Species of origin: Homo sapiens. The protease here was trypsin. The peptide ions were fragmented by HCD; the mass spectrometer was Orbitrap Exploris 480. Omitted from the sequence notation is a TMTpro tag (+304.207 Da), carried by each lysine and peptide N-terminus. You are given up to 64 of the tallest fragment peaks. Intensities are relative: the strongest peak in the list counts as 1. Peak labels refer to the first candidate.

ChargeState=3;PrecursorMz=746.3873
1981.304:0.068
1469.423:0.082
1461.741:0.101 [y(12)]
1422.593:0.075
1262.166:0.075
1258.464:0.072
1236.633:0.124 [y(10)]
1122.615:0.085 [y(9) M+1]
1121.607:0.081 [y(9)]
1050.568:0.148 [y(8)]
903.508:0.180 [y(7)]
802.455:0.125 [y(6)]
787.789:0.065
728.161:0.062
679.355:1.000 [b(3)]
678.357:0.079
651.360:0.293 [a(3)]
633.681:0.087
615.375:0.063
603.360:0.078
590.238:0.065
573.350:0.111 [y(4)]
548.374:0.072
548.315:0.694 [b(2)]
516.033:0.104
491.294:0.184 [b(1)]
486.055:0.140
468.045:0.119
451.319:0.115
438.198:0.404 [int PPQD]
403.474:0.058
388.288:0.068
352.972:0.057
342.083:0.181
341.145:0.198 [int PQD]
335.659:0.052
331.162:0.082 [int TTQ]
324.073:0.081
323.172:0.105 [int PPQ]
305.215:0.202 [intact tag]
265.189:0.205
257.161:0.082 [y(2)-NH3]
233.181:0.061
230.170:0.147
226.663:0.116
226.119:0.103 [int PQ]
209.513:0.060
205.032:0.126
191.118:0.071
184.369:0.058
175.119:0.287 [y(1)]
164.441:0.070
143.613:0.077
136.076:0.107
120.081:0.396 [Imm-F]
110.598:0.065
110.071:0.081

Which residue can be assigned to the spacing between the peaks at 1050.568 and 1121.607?
A difference of 71.039 is observed; it matches alanine (A), residue mass 71.037.

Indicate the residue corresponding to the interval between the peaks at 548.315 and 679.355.
The gap amounts to 131.040; the matching residue is methionine (M) at residue mass 131.040.

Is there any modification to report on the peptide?
No modifications to list.

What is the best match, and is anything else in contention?
WGMPPQDAFTTQWLVR - firm, 99%